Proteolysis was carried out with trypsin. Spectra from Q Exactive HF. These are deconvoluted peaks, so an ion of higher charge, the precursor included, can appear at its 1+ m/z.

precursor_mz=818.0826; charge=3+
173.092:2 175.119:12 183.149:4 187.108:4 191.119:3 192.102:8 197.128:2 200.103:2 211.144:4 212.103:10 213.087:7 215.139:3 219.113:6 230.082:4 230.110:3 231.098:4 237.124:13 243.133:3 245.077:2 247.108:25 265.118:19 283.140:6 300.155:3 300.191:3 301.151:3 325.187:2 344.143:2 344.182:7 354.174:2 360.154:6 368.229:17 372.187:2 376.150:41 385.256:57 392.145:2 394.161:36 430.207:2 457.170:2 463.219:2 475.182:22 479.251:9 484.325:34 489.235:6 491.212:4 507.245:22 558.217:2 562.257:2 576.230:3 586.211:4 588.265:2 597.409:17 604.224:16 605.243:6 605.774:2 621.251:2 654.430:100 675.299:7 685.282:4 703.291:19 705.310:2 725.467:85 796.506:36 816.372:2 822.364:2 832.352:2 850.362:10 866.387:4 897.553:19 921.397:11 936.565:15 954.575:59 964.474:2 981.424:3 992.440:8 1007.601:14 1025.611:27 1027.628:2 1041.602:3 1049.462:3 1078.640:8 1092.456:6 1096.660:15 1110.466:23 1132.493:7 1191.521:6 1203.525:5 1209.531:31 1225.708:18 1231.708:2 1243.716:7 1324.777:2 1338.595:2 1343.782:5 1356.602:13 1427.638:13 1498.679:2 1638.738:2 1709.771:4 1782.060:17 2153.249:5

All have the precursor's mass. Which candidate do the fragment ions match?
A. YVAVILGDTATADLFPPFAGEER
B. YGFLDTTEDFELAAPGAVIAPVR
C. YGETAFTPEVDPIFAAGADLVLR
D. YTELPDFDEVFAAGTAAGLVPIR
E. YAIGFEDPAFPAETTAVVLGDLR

YTELPDFDEVFAAGTAAGLVPIR, choice D. Tally of matched b and y ions: 1 for A, 3 for B, 2 for C, 21 for D and 1 for E.

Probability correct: 0.99
Peak annotations:
m/z 173.092: internal TA
m/z 175.119: y1
m/z 183.149: internal LP-CO
m/z 191.119: internal FA-CO
m/z 197.128: internal VP
m/z 200.103: internal AAG
m/z 211.144: internal LP
m/z 213.087: internal PD
m/z 215.139: internal EL-CO
m/z 219.113: internal FA
m/z 231.098: internal TE
m/z 237.124: a2
m/z 243.133: internal EL
m/z 245.077: internal DE
m/z 247.108: b2-H2O
m/z 265.118: b2
m/z 301.151: internal AAGT
m/z 344.143: internal DEV
m/z 344.182: internal TEL
m/z 360.154: internal PDF
m/z 368.229: y3-NH3
m/z 376.150: b3-H2O
m/z 385.256: y3
m/z 392.145: internal FDE
m/z 394.161: b3
m/z 475.182: internal PDFD
m/z 479.251: a4
m/z 484.325: y4
m/z 489.235: b4-H2O
m/z 491.212: internal FDEV
m/z 507.245: b4
m/z 597.409: y5
m/z 604.224: internal PDFDE
m/z 654.430: y6
m/z 703.291: internal PDFDEV
m/z 725.467: y7
m/z 796.506: y8
m/z 866.387: b7
m/z 897.553: y9
m/z 936.565: y10-H2O
m/z 954.575: y10
m/z 981.424: b8
m/z 1007.601: y11-H2O
m/z 1025.611: y11
m/z 1078.640: y12-H2O
m/z 1092.456: b9-H2O
m/z 1110.466: b9
m/z 1191.521: b10-H2O
m/z 1209.531: b10
m/z 1225.708: y13-H2O
m/z 1243.716: y13
m/z 1324.777: y14-H2O
m/z 1338.595: b11-H2O
m/z 1356.602: b11
m/z 1427.638: b12
m/z 1498.679: b13
m/z 1638.738: b15-H2O
m/z 1709.771: b16-H2O